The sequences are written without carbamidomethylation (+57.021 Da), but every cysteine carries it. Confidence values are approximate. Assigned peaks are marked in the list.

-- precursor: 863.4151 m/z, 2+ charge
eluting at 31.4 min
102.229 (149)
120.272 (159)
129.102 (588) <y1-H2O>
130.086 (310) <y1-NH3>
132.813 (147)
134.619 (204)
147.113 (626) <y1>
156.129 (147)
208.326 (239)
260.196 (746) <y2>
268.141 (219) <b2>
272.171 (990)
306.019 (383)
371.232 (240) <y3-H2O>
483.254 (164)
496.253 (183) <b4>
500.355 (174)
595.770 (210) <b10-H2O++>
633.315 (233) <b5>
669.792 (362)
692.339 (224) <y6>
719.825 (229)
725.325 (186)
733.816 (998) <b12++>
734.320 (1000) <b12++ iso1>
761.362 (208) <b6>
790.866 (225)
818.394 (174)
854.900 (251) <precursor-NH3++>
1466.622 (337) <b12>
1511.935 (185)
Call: (pyro)-QRVEHQCLSSEELK
Probability correct: 0.99
Modifications: cyclisation to pyroglutamate on the N-terminus | Formula: C71H116N22O26S | Calculated mass: 1724.8152 Da | Matched intensity: 61% | Bonds covered: 7 of 13 | Protein's organism: Homo sapiens | Observed mass: 1724.816 Da

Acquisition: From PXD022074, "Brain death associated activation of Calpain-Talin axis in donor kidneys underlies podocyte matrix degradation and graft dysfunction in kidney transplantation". Sample: Homo sapiens. The sample: run type: fraction series; material: kidney cortex biopsy, pooled; fraction: gel slice 15. Enzyme used for proteolysis: trypsin. The mass spectrometer used for acquisition was Q Exactive HF.